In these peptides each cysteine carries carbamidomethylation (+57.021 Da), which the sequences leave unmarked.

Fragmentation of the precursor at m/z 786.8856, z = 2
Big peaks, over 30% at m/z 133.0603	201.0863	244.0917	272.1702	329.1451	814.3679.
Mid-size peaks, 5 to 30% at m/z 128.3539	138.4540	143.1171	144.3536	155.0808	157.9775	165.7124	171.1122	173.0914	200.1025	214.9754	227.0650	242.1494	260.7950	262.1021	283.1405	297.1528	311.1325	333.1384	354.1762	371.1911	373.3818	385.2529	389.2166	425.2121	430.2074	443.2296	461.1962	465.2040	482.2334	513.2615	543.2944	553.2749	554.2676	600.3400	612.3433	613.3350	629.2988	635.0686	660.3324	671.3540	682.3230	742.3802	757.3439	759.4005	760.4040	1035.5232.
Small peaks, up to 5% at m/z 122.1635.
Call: AVAEQLFGPQAQAEN 0.99
Error: -0.9 ppm
Intensity explained: 45%
Backbone bonds with an ion: 9 of 14
Organism: Homo sapiens
Measured neutral mass: 1571.757 Da
Stretches of unproven order: A1-V2, Q5-F7, P9-A11
Assigned peaks:
| m/z | ion |
|---|---|
| 133.0603 | y1 |
| 262.1021 | y2 |
| 333.1384 | y3 |
| 461.1962 | y4 |
| 757.3439 | y7 |
| 814.3679 | y8 |
| 171.1122 | b2 |
| 242.1494 | b3 |
| 371.1911 | b4 |
| 759.4005 | b7 |
| 244.0917 | y2-H2O |
| 742.3802 | b7-NH3 |
| 143.1171 | a2 |
| 283.1405 | int(GPQ) |
| 297.1528 | int(PQA) |
| 311.1325 | int(AEQ-H2O) |
| 329.1451 | int(AEQ) |
| 354.1762 | int(GPQA) |
| 389.2166 | int(QLF) |
| 425.2121 | int(PQAQ) |
| 430.2074 | int(FGPQ) |

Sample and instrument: The sample was sourced from Homo sapiens. These are HCD spectra.